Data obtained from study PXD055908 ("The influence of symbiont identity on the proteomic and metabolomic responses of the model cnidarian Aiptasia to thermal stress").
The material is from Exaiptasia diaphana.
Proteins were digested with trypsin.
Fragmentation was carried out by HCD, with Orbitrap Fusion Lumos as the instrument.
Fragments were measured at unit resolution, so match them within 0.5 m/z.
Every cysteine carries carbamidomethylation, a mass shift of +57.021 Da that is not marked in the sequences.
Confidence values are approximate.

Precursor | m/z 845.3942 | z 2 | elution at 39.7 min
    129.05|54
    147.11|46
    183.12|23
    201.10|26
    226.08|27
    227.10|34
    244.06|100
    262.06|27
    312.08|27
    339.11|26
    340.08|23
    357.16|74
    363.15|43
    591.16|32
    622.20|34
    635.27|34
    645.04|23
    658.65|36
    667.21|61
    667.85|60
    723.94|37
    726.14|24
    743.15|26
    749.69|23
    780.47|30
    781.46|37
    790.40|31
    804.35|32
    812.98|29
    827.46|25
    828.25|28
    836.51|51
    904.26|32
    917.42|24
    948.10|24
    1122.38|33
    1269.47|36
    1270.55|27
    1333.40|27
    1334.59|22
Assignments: 147.11 [y1] | 262.06 [y2] | 363.15 [y3] | 591.16 [y5] | 790.40 [y7] | 904.26 [y8] | 1122.38 [y10] | 1333.40 [y12] | 667.21 [y12++] | 723.94 [y13++] | 781.46 [y14++] | 244.06 [b2] | 357.16 [b3] | 129.05 [y1-H2O] | 226.08 [b2-H2O] | 227.10 [b2-NH3] | 339.11 [b3-H2O] | 622.20 [b6-NH3] | 836.51 [precursor-H2O++] | 1334.59 [y12 iso1]
Assignment: QDLPNAM(+15.99)NAQEVTDK, 0.99
Molecular formula: C68H112N20O28S | Monoisotopic mass: 1688.7676 Da | Mass error: +3.7 ppm | Share of listed intensity explained: 59% | Cleavages seen: 10 of 14 | Protein: ADP-ribosylation factor (arf1, Q7YZY2) | Measured neutral mass: 1688.774 Da